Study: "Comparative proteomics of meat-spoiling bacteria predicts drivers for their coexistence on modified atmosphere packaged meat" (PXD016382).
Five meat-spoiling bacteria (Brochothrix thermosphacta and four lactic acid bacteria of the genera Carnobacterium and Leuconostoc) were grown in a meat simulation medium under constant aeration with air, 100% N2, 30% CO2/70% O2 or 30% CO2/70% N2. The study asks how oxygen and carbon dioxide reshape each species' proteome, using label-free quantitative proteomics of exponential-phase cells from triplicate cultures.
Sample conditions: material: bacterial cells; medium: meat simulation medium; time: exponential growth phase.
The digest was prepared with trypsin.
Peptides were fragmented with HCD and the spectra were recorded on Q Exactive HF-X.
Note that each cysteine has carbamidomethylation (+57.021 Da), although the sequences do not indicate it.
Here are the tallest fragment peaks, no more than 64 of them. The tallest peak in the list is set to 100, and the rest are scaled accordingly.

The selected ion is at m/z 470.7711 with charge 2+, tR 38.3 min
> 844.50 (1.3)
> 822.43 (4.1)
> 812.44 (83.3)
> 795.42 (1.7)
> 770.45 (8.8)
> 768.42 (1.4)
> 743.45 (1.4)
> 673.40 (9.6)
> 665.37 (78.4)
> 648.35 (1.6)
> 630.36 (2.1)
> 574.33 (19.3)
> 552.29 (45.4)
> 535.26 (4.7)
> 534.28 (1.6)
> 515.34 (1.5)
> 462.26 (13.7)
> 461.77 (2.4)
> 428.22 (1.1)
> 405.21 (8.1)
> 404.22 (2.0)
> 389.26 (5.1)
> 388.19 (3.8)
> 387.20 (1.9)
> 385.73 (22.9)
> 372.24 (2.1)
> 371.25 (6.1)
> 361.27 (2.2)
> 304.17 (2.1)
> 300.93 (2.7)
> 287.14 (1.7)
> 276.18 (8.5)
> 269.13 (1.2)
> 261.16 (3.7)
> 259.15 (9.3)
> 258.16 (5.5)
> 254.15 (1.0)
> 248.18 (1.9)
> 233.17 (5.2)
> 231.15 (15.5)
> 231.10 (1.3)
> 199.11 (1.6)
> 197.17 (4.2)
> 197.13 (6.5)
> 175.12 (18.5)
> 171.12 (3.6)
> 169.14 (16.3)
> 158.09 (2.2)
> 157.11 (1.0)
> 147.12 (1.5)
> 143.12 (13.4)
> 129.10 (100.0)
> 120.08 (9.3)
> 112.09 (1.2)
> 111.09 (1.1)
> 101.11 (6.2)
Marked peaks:
  175.12 y1
  304.17 y2
  405.21 y3
  552.29 y4
  665.37 y5
  812.44 y6
  276.18 b2
  389.26 b3
  157.11 y1-H2O
  158.09 y1-NH3
  287.14 y2-NH3
  388.19 y3-NH3
  534.28 y4-H2O
  535.26 y4-NH3
  648.35 y5-NH3
  795.42 y6-NH3
  258.16 b2-H2O
  259.15 b2-NH3
  371.25 b3-H2O
  372.24 b3-NH3
  101.11 a1
  248.18 a2
  361.27 a3
  461.77 prec-H2O++
  462.26 prec-NH3++
  231.10 internal-TE
  233.17 internal-FI-CO
  261.16 internal-FI
  112.09 immonium R-NH3
  120.08 immonium F
Putative peptide: KFIFTER
ID confidence: 99%
Other contenders: none in contention
Elemental formula: C45H69N11O11
Calculated mass: 939.5178 Da
Error: +10.5 ppm
Share of listed intensity explained: 58%
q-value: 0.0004
Protein: Small ribosomal subunit protein uS2 (rpsB, A0A1D2K665)
Protein positions: 29-35
Order not shown by the fragments: none
Probable second peptide in the scan: GIPVGIQEK/2 at m/z 470.78, with y1 147.12, b2 171.12, y3 404.22, y5 574.33, y6 673.40, y7 770.45